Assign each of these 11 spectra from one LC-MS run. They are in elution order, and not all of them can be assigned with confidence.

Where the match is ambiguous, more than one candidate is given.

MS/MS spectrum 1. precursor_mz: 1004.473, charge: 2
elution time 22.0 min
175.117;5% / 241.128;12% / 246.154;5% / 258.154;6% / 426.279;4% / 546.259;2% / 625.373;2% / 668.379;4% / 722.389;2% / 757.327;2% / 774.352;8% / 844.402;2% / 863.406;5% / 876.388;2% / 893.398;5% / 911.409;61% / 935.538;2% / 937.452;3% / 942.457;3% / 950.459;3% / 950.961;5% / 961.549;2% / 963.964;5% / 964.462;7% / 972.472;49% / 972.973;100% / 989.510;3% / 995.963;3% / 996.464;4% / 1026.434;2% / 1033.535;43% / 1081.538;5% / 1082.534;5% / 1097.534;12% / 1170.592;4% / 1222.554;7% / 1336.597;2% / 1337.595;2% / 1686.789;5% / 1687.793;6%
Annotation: y1 +R at 175.117; y6 at 546.259; y8 +PM at 774.352; y9 +H at 911.409; y10 +D at 1026.434; y12 +PV at 1222.554; y13 +N at 1336.597; b2 +TR at 258.154; b10 at 1097.534; y8-NH3 at 757.327; y9-H2O at 893.398; y17-CH4SO at 1686.789; b2-NH3 at 241.128; b7-CH4SO at 722.389; b10-CH4SO at 1033.535; b11-CH4SO at 1170.592; precursor-CH4SO^2 at 972.472; precursor-NH3^2 at 995.963; precursor-CH4SO^2 isotope at 972.973; precursor-NH3^2 isotope at 996.464; y13 isotope at 1337.595; y17-CH4SO isotope at 1687.793
Match: TRPVAM[+15.9949]NPVDHPMGGGE[+14.0157]GR (0.30)
Observed mass: 2006.931 Da

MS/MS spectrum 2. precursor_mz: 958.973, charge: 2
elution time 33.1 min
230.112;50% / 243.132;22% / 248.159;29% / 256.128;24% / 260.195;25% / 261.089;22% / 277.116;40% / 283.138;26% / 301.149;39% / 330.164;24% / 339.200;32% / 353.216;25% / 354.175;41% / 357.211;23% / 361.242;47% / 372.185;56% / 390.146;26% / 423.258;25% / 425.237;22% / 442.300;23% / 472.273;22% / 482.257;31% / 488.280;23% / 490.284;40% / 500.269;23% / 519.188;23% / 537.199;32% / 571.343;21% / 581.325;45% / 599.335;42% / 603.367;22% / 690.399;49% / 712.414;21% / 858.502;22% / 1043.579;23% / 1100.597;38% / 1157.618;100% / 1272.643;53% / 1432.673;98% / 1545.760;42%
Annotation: y4 at 488.280; y8 at 858.502; y11 +GGA at 1043.579; y12 +G at 1100.597; y13 +G at 1157.618; y14 +N[+0.9840] at 1272.643; y15 +C[+57.0215] at 1432.673; y16 +I at 1545.760; b3 +TGA at 230.112; b4 +A at 301.149; b5 +A at 372.185; b4-H2O at 283.138; b5-H2O at 354.175; int. IE at 243.132
Match: TGAAAIC[+57.0215]N[+0.9840]GGGGASAIVIERA (0.99)
Modified residues: carbamidomethylation on C7 and deamidation on N8 | Elemental formula: C78H133N25O29S | Theoretical neutral mass: 1915.9422 Da | Observed mass: 1915.931 Da | Residues the ladder does not order: T1-A3, G11-A13, S14-V17, I18-A21

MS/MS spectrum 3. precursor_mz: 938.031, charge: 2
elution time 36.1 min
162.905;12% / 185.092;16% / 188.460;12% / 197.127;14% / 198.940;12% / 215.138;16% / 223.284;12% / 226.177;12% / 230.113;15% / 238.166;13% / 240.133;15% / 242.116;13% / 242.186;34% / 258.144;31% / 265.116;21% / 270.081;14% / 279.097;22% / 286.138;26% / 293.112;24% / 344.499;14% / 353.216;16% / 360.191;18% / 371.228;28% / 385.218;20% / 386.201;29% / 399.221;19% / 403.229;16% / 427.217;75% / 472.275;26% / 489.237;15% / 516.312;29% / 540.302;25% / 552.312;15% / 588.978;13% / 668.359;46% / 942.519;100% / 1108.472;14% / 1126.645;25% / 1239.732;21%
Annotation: y3 +QQK at 403.229; y4 +I at 516.312; y8 at 942.519; y10 +AI at 1126.645; y11 +I at 1239.732; b2 +LK at 242.186; b3 +E at 371.228; y2-NH3 at 258.144; y3-H2O at 385.218; y3-NH3 at 386.201; b3-H2O at 353.216; int. PSLE at 427.217; int. PSLEI at 540.302; int. PSLEIQ at 668.359
Match: LKEYTIAIPSLEIQQK selected as M+1 (0.90)
Modified residues: none | Elemental formula: C86H144N20O26 | Theoretical neutral mass: 1873.0561 Da | Observed mass: 1874.047 Da (M+1 peak) | Residues the ladder does not order: L1-K2, Y4-T5, A7-I8, P9-E12, Q14-K16

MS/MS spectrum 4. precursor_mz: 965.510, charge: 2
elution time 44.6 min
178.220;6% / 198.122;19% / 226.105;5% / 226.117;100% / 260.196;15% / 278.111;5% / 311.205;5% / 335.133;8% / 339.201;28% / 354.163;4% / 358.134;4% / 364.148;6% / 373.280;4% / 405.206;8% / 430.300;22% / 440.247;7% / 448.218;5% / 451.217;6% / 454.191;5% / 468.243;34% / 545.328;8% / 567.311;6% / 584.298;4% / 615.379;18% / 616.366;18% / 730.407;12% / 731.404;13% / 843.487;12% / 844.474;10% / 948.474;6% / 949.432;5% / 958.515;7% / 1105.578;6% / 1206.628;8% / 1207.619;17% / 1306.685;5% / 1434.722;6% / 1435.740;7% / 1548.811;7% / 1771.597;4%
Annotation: y2 +IK at 260.196; y3 +I at 373.280; y4 +G at 430.300; y5 +N[+0.9840] at 545.328; y6 +A at 616.366; y8 +ID at 844.474; y11 +TFD at 1207.619; y12 +V at 1306.685; y13 +E at 1435.740; y14 +I at 1548.811; int. PQI at 339.201; int. TFD at 364.148; int. PQIE at 468.243; int. PQIEV at 567.311
Match: GVPQIEVTFDIDAN[+0.9840]GIIK (0.70)
Observed mass: 1929.005 Da

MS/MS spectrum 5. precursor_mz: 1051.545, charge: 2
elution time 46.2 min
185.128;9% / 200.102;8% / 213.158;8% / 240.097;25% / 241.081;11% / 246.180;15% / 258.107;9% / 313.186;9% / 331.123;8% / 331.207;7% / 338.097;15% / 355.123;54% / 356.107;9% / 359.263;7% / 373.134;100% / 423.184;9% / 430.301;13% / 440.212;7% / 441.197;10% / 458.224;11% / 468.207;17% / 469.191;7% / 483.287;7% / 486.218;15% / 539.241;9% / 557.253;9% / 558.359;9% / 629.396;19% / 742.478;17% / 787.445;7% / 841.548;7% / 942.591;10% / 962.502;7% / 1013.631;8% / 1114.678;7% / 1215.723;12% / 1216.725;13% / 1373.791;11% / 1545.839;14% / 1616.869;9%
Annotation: y2 +VK at 246.180; y3 +I at 359.263; y4 +A at 430.301; y5 +Q at 558.359; y6 +A at 629.396; y7 +L at 742.478; y8 +V at 841.548; y9 +T at 942.591; y10 +A at 1013.631; y11 +T at 1114.678; y12 +T at 1215.723; y14 +GT at 1373.791; y16 +GD at 1545.839; y17 +A at 1616.869; b2 +[+42.0106]-TN at 258.107; b3 +D at 373.134; b4 +L at 486.218; b5 +A at 557.253; b2-H2O at 240.097; b2-NH3 at 241.081; b3-H2O at 355.123; b3-NH3 at 356.107; b4-H2O at 468.207; b4-NH3 at 469.191; b5-H2O at 539.241; a4 at 458.224; int. LA at 185.128; int. AQ at 200.102; int. VL at 213.158; int. LAQ at 313.186; int. GDGT at 331.123; y12 isotope at 1216.725
Match: [+42.0106]-TNDLAGDGTTTATVLAQAIVK (0.65)
Observed mass: 2101.075 Da

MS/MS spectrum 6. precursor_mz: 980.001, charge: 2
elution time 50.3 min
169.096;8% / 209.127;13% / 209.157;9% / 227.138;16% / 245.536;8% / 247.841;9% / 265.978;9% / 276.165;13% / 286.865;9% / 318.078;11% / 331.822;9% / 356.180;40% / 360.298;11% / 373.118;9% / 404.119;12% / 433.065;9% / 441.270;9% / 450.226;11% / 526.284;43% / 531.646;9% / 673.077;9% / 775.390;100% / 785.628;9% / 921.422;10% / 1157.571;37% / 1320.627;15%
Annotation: y4 at 450.226; y7 +PLD at 775.390; y11 at 1157.571; y12 +Y at 1320.627; b2 +[+42.0106]-IA at 227.138; b3 +E at 356.180; b5 +LG at 526.284; b2-H2O at 209.127; int. PA at 169.096
Match: [+42.0106]-IAELGIYPAVDPLDSTSR (0.40)
Observed mass: 1957.987 Da

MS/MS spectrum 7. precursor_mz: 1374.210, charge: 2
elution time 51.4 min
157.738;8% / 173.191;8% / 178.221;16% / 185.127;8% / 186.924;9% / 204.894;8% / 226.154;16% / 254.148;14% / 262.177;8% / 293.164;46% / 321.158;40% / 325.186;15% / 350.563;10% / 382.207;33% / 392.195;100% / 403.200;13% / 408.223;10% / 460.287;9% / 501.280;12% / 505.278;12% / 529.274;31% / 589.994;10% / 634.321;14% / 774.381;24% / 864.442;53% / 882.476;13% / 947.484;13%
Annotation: y8 at 864.442; b2 +[+26.0157]-NI at 254.148; b3 +A at 325.186; b4 +G at 382.207; b5 +F at 529.274; a2 at 226.154; a5 at 501.280
Match: [+26.0157]-NIAGFLVEPIQGEAGVYVPSEGYLAK (0.40)
Observed mass: 2746.405 Da

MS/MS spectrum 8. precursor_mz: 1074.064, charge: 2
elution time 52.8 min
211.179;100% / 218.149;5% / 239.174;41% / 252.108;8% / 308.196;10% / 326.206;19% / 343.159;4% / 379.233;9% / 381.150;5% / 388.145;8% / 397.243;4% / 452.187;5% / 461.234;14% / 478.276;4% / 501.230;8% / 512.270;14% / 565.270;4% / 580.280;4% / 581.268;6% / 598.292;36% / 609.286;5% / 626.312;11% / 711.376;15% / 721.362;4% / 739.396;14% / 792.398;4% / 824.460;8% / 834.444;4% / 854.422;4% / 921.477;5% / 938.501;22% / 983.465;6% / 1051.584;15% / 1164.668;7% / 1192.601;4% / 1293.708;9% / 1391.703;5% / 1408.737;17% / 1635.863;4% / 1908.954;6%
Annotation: y2 +AK at 218.149; y4 +NE at 461.234; y5 +H at 598.292; y6 +L at 711.376; y7 +L at 824.460; y8 +N at 938.501; y9 +I at 1051.584; y10 +L at 1164.668; y11 +E at 1293.708; y12 +D at 1408.737; y14 +NL at 1635.863; y17 +SAD at 1908.954; b2 +[+26.0157]-LV at 239.174; b3 +S at 326.206; b4 +A at 397.243; b5 +D at 512.270; b6 +N at 626.312; b7 +L at 739.396; b8 +D at 854.422; b9 +E at 983.465; y5-H2O at 580.280; y5-NH3 at 581.268; y8-NH3 at 921.477; y12-NH3 at 1391.703; b3-H2O at 308.196; b4-H2O at 379.233; b6-NH3 at 609.286; b11-NH3 at 1192.601; a2 at 211.179; int. HN at 252.108; int. DNL at 343.159; int. HNE at 381.150; int. SADN at 388.145; int. HNEA at 452.187; int. NLLH at 478.276
Match: [+26.0157]-LVSADNLDELINLLHNEAK (0.85)
Modified residues: an acetaldehyde adduct on the N-terminus | Theoretical neutral mass: 2146.1270 Da | Observed mass: 2146.113 Da | Residues the ladder does not order: L1-V2, N16-E17, A18-K19

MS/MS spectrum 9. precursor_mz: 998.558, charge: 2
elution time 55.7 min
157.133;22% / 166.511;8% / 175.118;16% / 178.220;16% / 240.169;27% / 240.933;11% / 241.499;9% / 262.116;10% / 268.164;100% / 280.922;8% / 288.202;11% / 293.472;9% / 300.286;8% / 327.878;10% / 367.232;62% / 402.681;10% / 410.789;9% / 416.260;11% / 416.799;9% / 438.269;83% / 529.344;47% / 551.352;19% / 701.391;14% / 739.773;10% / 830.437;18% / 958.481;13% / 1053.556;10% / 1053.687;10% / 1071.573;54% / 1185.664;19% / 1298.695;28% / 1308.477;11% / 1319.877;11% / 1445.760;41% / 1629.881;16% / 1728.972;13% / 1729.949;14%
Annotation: y1 +R at 175.118; y2 +I at 288.202; y3 +Q at 416.260; y4 +I at 529.344; y6 +GD at 701.391; y7 +E at 830.437; y8 +Q at 958.481; y9 +L at 1071.573; y11 +NI at 1298.695; y12 +F at 1445.760; y14 +AL at 1629.881; y15 +V at 1728.972; b2 +[+26.0157]-IQ at 268.164; b3 +V at 367.232; b4 +A at 438.269; b5 +L at 551.352; y9-H2O at 1053.556; a2 at 240.169; int. FN at 262.116
Match: [+26.0157]-IQVALFNILQEGDIQIR (0.90)
Modified residues: an acetaldehyde adduct on the N-terminus | Theoretical neutral mass: 1995.1153 Da | Observed mass: 1995.101 Da | Residues the ladder does not order: I1-Q2, N7-I8, G12-D13

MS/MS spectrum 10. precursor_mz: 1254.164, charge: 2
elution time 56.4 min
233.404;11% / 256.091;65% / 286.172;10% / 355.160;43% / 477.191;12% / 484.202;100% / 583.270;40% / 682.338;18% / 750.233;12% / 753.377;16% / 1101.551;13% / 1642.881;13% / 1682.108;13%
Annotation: b2 +[+26.0157]-DN at 256.091; b3 +V at 355.160; b4 +E at 484.202; b5 +V at 583.270; b6 +V at 682.338; b7 +A at 753.377
Match: [+26.0157]-DNVEVVAINDLLDVDHLAYLLK (0.40)
Observed mass: 2506.313 Da

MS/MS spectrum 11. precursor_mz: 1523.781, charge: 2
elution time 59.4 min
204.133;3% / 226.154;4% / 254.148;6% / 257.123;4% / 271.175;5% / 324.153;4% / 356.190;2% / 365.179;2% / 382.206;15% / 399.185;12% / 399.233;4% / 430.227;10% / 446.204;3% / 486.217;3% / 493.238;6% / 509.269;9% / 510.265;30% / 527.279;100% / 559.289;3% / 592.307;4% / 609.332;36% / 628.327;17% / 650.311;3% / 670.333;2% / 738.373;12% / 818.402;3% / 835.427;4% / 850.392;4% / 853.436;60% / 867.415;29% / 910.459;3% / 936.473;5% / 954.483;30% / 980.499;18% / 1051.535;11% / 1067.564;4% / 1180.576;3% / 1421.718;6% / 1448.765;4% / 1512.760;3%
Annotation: y2 +GK at 204.133; y4 +PE at 430.227; y5 +P at 527.279; y6 +T at 628.327; y8 +PQ at 853.436; y9 +T at 954.483; y10 +I at 1067.564; y14 at 1512.760; b2 +[+26.0157]-NL at 254.148; b3 +Q at 382.206; b4 +Q at 510.265; b5 +V at 609.332; b6 +E at 738.373; b7 +E at 867.415; b8 +L at 980.499; b9 +A at 1051.535; b10 +E at 1180.576; b12 +QI at 1421.718; y5-H2O at 509.269; y8-H2O at 835.427; y9-H2O at 936.473; y14-CH4SO at 1448.765; b3-NH3 at 365.179; b4-NH3 at 493.238; b5-NH3 at 592.307; b7-NH3 at 850.392; a2 at 226.154; int. QQ at 257.123; int. PPE at 324.153; int. QQV at 356.190; int. IGM[+15.9949]Q at 446.204; int. QVEE at 486.217; int. PQTPPE at 650.311
Match: [+26.0157]-NLQQVEELAEQIIGM[+15.9949]QLITPQTPPEGK (0.90)
Modified residues: an acetaldehyde adduct on the N-terminus and oxidation on M15 | Theoretical neutral mass: 3045.5693 Da | Observed mass: 3045.547 Da | Residues the ladder does not order: N1-L2, Q11-I12, G14-L17, P20-Q21, P24-E25, G26-K27

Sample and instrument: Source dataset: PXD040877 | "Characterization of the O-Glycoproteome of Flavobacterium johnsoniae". Species sampled: Flavobacterium johnsoniae UW101. The study characterises the O-glycoproteome of the gliding Bacteroidota bacterium Flavobacterium johnsoniae, identifying glycosylation sites and the major glycan structure. Cells were fractionated into membrane (cell envelope), soluble and culture fluid fractions. Each fraction was separated by SDS-PAGE into 12 bands and analysed. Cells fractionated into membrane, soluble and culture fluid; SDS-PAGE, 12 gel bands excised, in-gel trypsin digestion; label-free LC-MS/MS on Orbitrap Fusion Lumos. The sample: strain: UW101; material: soluble fraction; extract: SDS-PAGE gel bands, trypsin digest. The protease used was trypsin. The experiment used Orbitrap Fusion Lumos as its mass spectrometer.